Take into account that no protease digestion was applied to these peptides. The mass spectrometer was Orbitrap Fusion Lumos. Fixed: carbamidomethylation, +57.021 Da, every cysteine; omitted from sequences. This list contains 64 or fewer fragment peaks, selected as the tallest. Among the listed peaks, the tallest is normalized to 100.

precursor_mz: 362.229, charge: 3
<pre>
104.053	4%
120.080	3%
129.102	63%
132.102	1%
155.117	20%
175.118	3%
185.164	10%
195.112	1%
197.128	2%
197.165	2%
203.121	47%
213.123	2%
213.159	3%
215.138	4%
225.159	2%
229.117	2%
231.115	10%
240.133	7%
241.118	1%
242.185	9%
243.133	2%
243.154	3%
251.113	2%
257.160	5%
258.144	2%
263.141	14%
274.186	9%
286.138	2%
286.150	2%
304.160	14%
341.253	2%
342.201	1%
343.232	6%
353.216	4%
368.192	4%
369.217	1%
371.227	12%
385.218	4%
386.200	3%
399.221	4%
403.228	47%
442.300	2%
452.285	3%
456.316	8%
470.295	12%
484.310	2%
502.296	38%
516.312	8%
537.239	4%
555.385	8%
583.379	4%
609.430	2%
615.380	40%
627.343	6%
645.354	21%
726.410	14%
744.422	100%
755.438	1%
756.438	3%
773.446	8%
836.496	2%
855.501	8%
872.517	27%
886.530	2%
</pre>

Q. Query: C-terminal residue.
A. Residue: valine (V).

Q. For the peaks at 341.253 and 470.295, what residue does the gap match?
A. The difference is 129.042, which corresponds to glutamate (E), residue mass 129.043.

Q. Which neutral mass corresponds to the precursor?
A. With 1.00728 as the proton mass, (m/z − 1.00728) × 3 = 1083.665 Da.

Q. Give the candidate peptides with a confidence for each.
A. VLKEIVERV (0.99)

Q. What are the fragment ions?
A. 185.164 a2, 213.159 b2, 215.138 int. EI-28, 229.117 int. VE, 240.133 int. KE-18, 242.185 int. LK, 243.133 int. EI, 257.160 y2-17, 258.144 int. KE, 274.186 y2, 286.150 int. ER, 341.253 b3, 342.201 int. EIV, 353.216 int. LKE-18, 371.227 int. LKE, 385.218 y3-18, 386.200 y3-17, 403.228 y3, 442.300 a4, 452.285 b4-18, 470.295 b4, 484.310 int. LKEI, 502.296 y4, 555.385 a5, 583.379 b5, 615.380 y5, 726.410 y6-18, 744.422 y6, 872.517 y7

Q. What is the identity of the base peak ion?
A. m/z 744.422 is assigned as y6, that is, the last 6 residues (EIVERV), charge 1+.